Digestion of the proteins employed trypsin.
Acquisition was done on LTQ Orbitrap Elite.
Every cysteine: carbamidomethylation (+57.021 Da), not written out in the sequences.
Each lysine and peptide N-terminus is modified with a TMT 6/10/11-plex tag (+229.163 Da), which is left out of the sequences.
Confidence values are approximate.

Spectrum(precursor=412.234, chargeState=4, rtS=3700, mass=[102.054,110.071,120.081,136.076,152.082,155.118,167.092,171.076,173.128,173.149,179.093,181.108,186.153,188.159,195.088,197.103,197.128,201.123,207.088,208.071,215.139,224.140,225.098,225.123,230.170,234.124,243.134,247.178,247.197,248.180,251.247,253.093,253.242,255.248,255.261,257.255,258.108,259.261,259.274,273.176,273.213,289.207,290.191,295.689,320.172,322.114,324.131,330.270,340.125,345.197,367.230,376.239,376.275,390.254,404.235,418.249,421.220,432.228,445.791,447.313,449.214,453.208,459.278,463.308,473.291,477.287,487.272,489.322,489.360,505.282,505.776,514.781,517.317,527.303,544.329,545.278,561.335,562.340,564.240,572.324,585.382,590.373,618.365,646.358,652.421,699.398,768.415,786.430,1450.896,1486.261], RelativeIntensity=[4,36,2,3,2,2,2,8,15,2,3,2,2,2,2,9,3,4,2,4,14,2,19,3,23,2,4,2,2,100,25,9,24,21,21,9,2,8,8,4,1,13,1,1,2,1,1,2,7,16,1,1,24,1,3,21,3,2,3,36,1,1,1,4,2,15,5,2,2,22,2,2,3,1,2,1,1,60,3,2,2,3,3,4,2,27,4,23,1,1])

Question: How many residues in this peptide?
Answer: Length: 11 residues.

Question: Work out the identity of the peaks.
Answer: 376.275 is y1 | 447.313 is y2 | 562.340 is y3 | 699.398 is y4 | 786.430 is y5 | 514.781 is y7(2+) | 418.249 is b2 | 505.282 is b3 | 618.365 is b4 | 544.329 is y3-H2O | 768.415 is y5-H2O | 505.776 is y7-H2O(2+) | 487.272 is b3-H2O | 390.254 is a2 | 477.287 is a3 | 590.373 is a4 | 322.114 is SHD-H2O internal | 324.131 is HDA internal | 340.125 is SHD internal | 453.208 is ISHD internal | 102.054 is imm E | 110.071 is imm H | 230.170 is intact tag

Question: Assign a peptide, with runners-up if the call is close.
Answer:
- TSSLEISHDAK	99%

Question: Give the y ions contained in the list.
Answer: y1, y2, y3, y4, y5 and y7.

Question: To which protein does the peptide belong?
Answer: Uncharacterized protein (MGAL_10B061816, A0A8B6HNF3), residues 54 to 64.

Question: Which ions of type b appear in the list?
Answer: b2, b3 and b4.